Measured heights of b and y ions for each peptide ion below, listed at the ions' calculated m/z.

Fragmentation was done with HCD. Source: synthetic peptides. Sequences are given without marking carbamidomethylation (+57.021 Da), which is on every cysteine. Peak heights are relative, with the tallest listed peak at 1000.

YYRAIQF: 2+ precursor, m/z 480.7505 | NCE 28
mass=166.086;height=695 <y(1)>
mass=277.640;height=61 <b(4) 2+>
mass=294.145;height=110 <y(2)>
mass=327.134;height=37 <b(2)>
mass=334.182;height=73 <b(5) 2+>
mass=398.211;height=73 <b(6) 2+>
mass=483.235;height=171 <b(3)>
mass=554.272;height=293 <b(4)>
mass=634.367;height=232 <y(5)>
mass=667.356;height=1000 <b(5)>
mass=795.415;height=659 <b(6)>
mass=797.430;height=219 <y(6)>

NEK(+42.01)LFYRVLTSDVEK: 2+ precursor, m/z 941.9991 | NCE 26
mass=147.113;height=190 <y(1)>
mass=276.155;height=520 <y(2)>
mass=375.224;height=690 <y(3)>
mass=414.198;height=220 <b(3)>
mass=527.282;height=180 <b(4)>
mass=546.795;height=120 <b(8) 2+>
mass=577.283;height=420 <y(5)>
mass=678.330;height=410 <y(6)>
mass=754.891;height=240 <b(12) 2+>
mass=804.425;height=140 <b(13) 2+>
mass=820.456;height=740 <y(13) 2+>
mass=1205.668;height=670 <b(9)>
mass=1306.715;height=420 <b(10)>
mass=1508.774;height=1000 <b(12)>
mass=1607.843;height=500 <b(13)>
mass=1736.885;height=540 <b(14)>

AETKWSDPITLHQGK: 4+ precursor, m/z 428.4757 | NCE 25
mass=147.113;height=20 <y(1)>
mass=201.087;height=330 <b(2)>
mass=204.134;height=40 <y(2)>
mass=235.130;height=40 <y(4) 2+>
mass=291.672;height=30 <y(5) 2+>
mass=298.512;height=270 <y(8) 3+>
mass=332.193;height=70 <y(3)>
mass=336.854;height=20 <y(9) 3+>
mass=342.195;height=150 <y(6) 2+>
mass=398.737;height=70 <y(7) 2+>
mass=409.688;height=40 <b(7) 2+>
mass=447.264;height=1000 <y(8) 2+>
mass=458.214;height=30 <b(8) 2+>
mass=469.252;height=220 <y(4)>
mass=470.589;height=80 <y(12) 3+>
mass=503.256;height=20 <b(13) 3+>
mass=504.272;height=660 <y(13) 3+>
mass=504.777;height=120 <y(9) 2+>
mass=547.286;height=160 <y(14) 3+>
mass=548.293;height=130 <y(10) 2+>
mass=582.336;height=150 <y(5)>
mass=616.309;height=20 <b(5)>
mass=641.333;height=390 <y(11) 2+>
mass=683.383;height=700 <y(6)>
mass=703.341;height=20 <b(6)>
mass=705.380;height=20 <y(12) 2+>
mass=796.468;height=70 <y(7)>
mass=818.368;height=80 <b(7)>
mass=893.520;height=90 <y(8)>
mass=1008.547;height=20 <y(9)>
mass=1095.579;height=10 <y(10)>

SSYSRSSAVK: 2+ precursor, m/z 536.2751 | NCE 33
mass=147.113;height=810 <y(1)>
mass=175.071;height=100 <b(2)>
mass=246.181;height=140 <y(2)>
mass=317.218;height=60 <y(3)>
mass=324.195;height=30 <y(6) 2+>
mass=413.688;height=40 <b(8) 2+>
mass=449.243;height=130 <y(8) 2+>
mass=492.759;height=100 <y(9) 2+>
mass=581.268;height=50 <b(5)>
mass=734.416;height=140 <y(7)>
mass=755.332;height=110 <b(7)>
mass=826.369;height=1000 <b(8)>
mass=925.437;height=710 <b(9)>

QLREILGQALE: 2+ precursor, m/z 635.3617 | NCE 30
mass=148.060;height=390 <y(1)>
mass=242.150;height=70 <b(2)>
mass=261.145;height=510 <y(2)>
mass=320.692;height=20 <b(5) 2+>
mass=332.182;height=90 <y(3)>
mass=377.235;height=30 <b(6) 2+>
mass=398.251;height=40 <b(3)>
mass=405.745;height=40 <b(7) 2+>
mass=469.775;height=350 <b(8) 2+>
mass=505.293;height=490 <b(9) 2+>
mass=527.294;height=50 <b(4)>
mass=630.346;height=30 <y(6)>
mass=640.378;height=230 <b(5)>
mass=753.462;height=380 <b(6)>
mass=810.483;height=170 <b(7)>
mass=938.542;height=450 <b(8)>
mass=1009.579;height=1000 <b(9)>
mass=1028.573;height=70 <y(9)>
mass=1122.663;height=90 <b(10)>

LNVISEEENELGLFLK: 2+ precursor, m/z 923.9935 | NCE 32
mass=147.113;height=50 <y(1)>
mass=228.134;height=1000 <b(2)>
mass=260.197;height=70 <y(2)>
mass=327.203;height=630 <b(3)>
mass=407.265;height=120 <y(3)>
mass=440.287;height=30 <b(4)>
mass=520.349;height=40 <y(4)>
mass=577.371;height=170 <y(5)>
mass=690.455;height=90 <y(6)>
mass=819.497;height=40 <y(7)>
mass=933.540;height=70 <y(8)>
mass=1062.583;height=90 <y(9)>
mass=1157.532;height=20 <b(10)>
mass=1191.626;height=110 <y(10)>
mass=1320.668;height=90 <y(11)>
mass=1407.700;height=450 <y(12)>
mass=1520.784;height=170 <y(13)>
mass=1619.853;height=30 <y(14)>

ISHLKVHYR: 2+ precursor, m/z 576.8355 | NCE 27
mass=175.119;height=110 <y(1)>
mass=338.182;height=530 <y(2)>
mass=451.266;height=180 <b(4)>
mass=475.241;height=210 <y(3)>
mass=476.777;height=1000 <y(7) 2+>
mass=520.293;height=750 <y(8) 2+>
mass=574.310;height=360 <y(4)>
mass=579.361;height=50 <b(5)>
mass=678.430;height=110 <b(6)>
mass=702.405;height=490 <y(5)>
mass=815.489;height=440 <y(6)>
mass=952.548;height=50 <y(7)>
mass=978.552;height=60 <b(8)>

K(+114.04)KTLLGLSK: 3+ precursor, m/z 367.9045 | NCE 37
mass=147.113;height=320 <y(1)>
mass=234.145;height=1000 <y(2)>
mass=347.229;height=140 <y(3)>
mass=371.240;height=180 <b(2)>
mass=404.250;height=780 <y(4)>
mass=472.288;height=50 <b(3)>
mass=517.334;height=290 <y(5)>
mass=585.372;height=50 <b(4)>
mass=630.419;height=60 <y(6)>
mass=698.456;height=50 <b(5)>
mass=731.466;height=100 <y(7)>
mass=859.561;height=40 <y(8)>

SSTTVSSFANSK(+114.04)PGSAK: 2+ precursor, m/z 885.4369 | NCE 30
mass=147.113;height=30 <y(1)>
mass=175.071;height=50 <b(2)>
mass=218.150;height=50 <y(2)>
mass=305.182;height=30 <y(3)>
mass=377.167;height=90 <b(4)>
mass=459.256;height=1000 <y(5)>
mass=476.235;height=30 <b(5)>
mass=560.791;height=30 <y(10) 2+>
mass=647.823;height=30 <y(12) 2+>
mass=701.394;height=120 <y(6)>
mass=788.426;height=120 <y(7)>
mass=902.469;height=190 <y(8)>
mass=973.506;height=280 <y(9)>
mass=1120.575;height=220 <y(10)>
mass=1207.607;height=220 <y(11)>
mass=1294.639;height=570 <y(12)>
mass=1393.707;height=70 <y(13)>

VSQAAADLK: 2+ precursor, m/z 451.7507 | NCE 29
mass=147.113;height=120 <y(1)>
mass=187.108;height=290 <b(2)>
mass=259.153;height=50 <y(5) 2+>
mass=260.197;height=590 <y(2)>
mass=315.166;height=50 <b(3)>
mass=358.701;height=70 <y(7) 2+>
mass=375.224;height=160 <y(3)>
mass=386.203;height=50 <b(4)>
mass=402.217;height=70 <y(8) 2+>
mass=446.261;height=190 <y(4)>
mass=517.298;height=420 <y(5)>
mass=588.335;height=1000 <y(6)>
mass=716.394;height=430 <y(7)>
mass=803.426;height=850 <y(8)>

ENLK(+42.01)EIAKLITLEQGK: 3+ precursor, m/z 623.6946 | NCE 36
mass=147.113;height=170 <y(1)>
mass=204.134;height=210 <y(2)>
mass=244.093;height=270 <b(2)>
mass=332.193;height=320 <y(3)>
mass=461.235;height=340 <y(4)>
mass=515.319;height=70 <y(9) 2+>
mass=550.837;height=60 <y(10) 2+>
mass=574.320;height=280 <y(5)>
mass=671.901;height=120 <y(12) 2+>
mass=675.367;height=1000 <y(6)>
mass=756.953;height=350 <y(13) 2+>
mass=788.451;height=500 <y(7)>
mass=813.495;height=80 <y(14) 2+>
mass=901.535;height=380 <y(8)>
mass=1029.630;height=120 <y(9)>
mass=1100.667;height=230 <y(10)>

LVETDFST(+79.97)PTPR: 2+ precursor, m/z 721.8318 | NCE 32
mass=175.119;height=100 <y(1)>
mass=213.160;height=760 <b(2)>
mass=272.172;height=490 <y(2)>
mass=342.202;height=150 <b(3)>
mass=443.250;height=50 <b(4)>
mass=470.272;height=1000 <y(4)>
mass=558.277;height=50 <b(5)>
mass=651.286;height=50 <y(5)>
mass=738.318;height=220 <y(6)>
mass=885.387;height=300 <y(7)>
mass=1000.414;height=190 <y(8)>
mass=1101.461;height=330 <y(9)>
mass=1230.504;height=260 <y(10)>